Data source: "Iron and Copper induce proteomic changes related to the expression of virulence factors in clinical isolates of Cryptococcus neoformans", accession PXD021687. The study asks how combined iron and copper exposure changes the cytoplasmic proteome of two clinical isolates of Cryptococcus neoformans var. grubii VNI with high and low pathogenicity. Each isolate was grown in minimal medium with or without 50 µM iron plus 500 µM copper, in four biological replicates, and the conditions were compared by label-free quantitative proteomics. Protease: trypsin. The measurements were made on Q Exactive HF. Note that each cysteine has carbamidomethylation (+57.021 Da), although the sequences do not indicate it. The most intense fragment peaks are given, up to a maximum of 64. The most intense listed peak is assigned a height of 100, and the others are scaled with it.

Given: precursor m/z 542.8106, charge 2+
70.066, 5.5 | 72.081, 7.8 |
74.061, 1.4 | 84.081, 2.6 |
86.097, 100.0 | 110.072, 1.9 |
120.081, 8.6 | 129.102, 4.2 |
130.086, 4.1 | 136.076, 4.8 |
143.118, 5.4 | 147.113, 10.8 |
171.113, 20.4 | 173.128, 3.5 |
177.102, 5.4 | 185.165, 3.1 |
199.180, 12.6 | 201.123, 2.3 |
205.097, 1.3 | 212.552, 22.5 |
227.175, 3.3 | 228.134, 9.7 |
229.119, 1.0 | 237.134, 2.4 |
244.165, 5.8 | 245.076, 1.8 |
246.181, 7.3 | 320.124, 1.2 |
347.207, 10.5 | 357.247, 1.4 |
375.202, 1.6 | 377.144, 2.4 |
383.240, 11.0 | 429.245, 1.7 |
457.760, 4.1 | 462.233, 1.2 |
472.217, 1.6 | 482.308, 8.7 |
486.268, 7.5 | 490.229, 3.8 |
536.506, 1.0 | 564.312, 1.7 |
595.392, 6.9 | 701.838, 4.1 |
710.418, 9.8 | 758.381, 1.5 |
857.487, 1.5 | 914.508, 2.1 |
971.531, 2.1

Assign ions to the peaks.
y1 +K 147.113, y2 +V 246.181, y3 +H 383.240, y4 +V 482.308, y5 +I 595.392, y6 +D 710.418, y7 +F 857.487, y7^2 429.245, y8 +G 914.508, y8^2 457.760, y9 +G 971.531, y9^2 486.268, b2 +LG 171.113, b3 +G 228.134, b4 +F 375.202, b5 +D 490.229, y1-H2O 129.102, y1-NH3 130.086, b5-H2O 472.217, a2 143.118, a4 347.207, a5 462.233, internal GF-CO 177.102, internal DI-CO 201.123, internal GF 205.097, internal DI 229.119, internal VH 237.134, internal GFD 320.124, internal GGFD 377.144, imm V 72.081, imm K-NH3 84.081, imm L/I 86.097, imm H 110.072, imm F 120.081

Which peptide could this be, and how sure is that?
LGGFDIVHVK
Probability: 0.99

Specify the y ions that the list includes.
y1, y2, y3, y4, y5, y6, y7, y8 and y9.